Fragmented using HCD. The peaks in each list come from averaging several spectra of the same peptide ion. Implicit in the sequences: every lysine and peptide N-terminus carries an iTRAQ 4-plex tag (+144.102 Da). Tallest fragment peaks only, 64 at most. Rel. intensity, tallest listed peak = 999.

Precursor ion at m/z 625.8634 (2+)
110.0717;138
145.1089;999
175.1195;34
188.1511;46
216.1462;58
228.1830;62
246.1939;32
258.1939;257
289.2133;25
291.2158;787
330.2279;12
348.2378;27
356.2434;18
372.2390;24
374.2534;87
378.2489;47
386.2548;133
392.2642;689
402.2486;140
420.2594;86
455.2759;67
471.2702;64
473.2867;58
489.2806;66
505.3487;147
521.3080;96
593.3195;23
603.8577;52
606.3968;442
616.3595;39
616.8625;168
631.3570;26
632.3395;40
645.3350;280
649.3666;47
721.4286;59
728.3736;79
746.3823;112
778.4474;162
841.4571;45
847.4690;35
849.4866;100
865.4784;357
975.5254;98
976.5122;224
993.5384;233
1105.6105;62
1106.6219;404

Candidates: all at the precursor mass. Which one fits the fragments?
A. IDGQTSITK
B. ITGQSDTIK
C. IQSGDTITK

The answer is C, IQSGDTITK. Looking at matched b and y ions, we get 6 for A, 6 for B and 13 for C.

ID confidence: 99%
Peak identities: 145.1089: tag ion, 258.1939: b1, 291.2158: y1, 374.2534: y2-H2O, 386.2548: b2, 392.2642: y2, 455.2759: b3-H2O, 473.2867: b3, 505.3487: y3, 606.3968: y4, 616.8625: prec-H2O++, 645.3350: b5, 721.4286: y5, 728.3736: b6-H2O, 746.3823: b6, 778.4474: y6, 841.4571: b7-H2O, 847.4690: y7-H2O, 865.4784: y7, 975.5254: y8-H2O, 976.5122: y8-NH3, 993.5384: y8